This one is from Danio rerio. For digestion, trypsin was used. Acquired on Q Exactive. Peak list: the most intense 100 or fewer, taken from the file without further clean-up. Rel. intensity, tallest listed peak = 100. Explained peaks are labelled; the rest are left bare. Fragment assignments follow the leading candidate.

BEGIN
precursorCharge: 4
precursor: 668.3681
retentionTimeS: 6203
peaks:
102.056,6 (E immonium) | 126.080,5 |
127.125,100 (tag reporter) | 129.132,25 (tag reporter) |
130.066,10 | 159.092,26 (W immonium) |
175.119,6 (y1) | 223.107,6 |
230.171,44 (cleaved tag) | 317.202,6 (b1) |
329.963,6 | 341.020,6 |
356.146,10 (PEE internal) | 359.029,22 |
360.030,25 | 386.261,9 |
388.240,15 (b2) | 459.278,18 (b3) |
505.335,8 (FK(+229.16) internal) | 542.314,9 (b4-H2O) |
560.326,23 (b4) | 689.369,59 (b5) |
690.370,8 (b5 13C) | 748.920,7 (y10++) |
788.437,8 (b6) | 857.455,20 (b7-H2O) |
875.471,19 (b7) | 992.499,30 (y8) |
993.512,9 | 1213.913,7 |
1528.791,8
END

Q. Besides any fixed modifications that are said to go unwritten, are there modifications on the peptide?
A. Yes, it is modified: a TMT 6/10/11-plex tag on the N-terminus and a TMT 6/10/11-plex tag on K11.

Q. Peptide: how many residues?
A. Number of residues: 19.

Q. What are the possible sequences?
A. (+229.16)-SAATEVSLWFK(+229.16)PEELVSYR
Estimated probability: 99%